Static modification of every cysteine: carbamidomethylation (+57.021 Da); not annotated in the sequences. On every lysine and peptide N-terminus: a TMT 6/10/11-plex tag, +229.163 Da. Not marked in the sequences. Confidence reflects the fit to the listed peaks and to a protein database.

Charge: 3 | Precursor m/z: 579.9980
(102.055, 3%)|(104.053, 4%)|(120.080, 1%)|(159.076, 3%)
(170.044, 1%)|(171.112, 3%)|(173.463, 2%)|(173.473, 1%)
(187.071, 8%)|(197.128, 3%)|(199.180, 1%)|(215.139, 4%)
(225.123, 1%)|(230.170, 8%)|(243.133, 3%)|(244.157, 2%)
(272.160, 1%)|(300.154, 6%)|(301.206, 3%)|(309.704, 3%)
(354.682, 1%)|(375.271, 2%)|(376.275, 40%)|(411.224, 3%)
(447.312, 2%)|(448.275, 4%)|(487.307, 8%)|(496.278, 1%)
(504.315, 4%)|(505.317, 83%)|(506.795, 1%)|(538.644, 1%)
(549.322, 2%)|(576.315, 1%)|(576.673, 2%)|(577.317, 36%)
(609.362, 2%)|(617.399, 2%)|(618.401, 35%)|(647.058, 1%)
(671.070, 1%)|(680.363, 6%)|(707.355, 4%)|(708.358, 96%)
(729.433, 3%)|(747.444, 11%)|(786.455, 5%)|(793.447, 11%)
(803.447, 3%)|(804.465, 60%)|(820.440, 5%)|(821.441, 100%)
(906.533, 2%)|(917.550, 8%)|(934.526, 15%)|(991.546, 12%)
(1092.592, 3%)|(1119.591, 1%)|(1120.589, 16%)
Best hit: AFEMLIGEIEK (99%)
PTMs: only the fixed ones
Chemical formula: C74[13C]8H134N14[15N]2O22S
Precursor mass error: -3.8 ppm
Bonds covered: 10 of 10
Species: Chaetomium thermophilum
Measured neutral mass: 1736.972 Da
Assignments:
| m/z | ion |
|---|---|
| 821.441 | b5 |
| 708.358 | b4 |
| 505.317 | y2 |
| 804.465 | y5 |
| 376.275 | y1 |
| 577.317 | b3 |
| 618.401 | y3 |
| 1120.589 | b8 |
| 934.526 | b6 |
| 991.546 | b7 |
| 747.444 | y4 |
| 793.447 | a5 |
| 487.307 | y2-H2O |
| 230.170 | tag ion |
| 187.071 | internal GE |
| 917.550 | y6 |
| 680.363 | a4 |
| 300.154 | internal IGE |
| 786.455 | y5-H2O |
| 215.139 | internal EI-CO |
| 104.053 | imm M |
| 448.275 | b2 |
| 309.704 | y3²⁺ |
| 171.112 | internal IG |
| 243.133 | internal EI |
| 301.206 | b1 |
| 729.433 | y4-H2O |
| 1092.592 | a8 |
| 102.055 | imm E |
| 159.076 | internal GE-CO |
| 549.322 | a3 |
| 244.157 | y2-H2O²⁺ |
| 906.533 | a6 |
| 120.080 | imm F |
| 225.123 | internal EI-H2O |

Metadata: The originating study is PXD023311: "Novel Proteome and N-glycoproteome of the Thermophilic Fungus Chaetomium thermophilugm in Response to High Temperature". Taxon: Thermochaetoides thermophila. For digestion, trypsin was used. The mass spectrometer used was Q Exactive Plus, with HCD as the fragmentation method.